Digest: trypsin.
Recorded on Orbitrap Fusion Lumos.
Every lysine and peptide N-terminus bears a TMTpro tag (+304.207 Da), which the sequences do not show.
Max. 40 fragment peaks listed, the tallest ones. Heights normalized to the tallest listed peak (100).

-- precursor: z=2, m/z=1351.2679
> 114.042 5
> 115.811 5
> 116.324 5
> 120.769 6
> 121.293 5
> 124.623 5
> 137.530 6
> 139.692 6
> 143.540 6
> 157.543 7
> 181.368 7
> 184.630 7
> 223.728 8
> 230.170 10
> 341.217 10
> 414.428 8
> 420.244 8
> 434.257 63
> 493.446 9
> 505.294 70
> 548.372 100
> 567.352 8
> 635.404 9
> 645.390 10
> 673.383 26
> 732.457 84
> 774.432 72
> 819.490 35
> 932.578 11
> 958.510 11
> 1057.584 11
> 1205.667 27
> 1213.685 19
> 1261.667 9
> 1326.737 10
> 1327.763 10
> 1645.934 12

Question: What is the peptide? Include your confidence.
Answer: EAPATPSVGVIAVSGEISPSPK, 0.99

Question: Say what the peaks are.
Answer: y2 at 548.37; y3 at 635.40; y4 at 732.46; y5 at 819.49; y6 at 932.58; y9 at 1205.67; b1 at 434.26; b2 at 505.29; b4 at 673.38; b5 at 774.43; b7 at 958.51; b8 at 1057.58; b10 at 1213.69; a4 at 645.39; GVIA internal at 341.22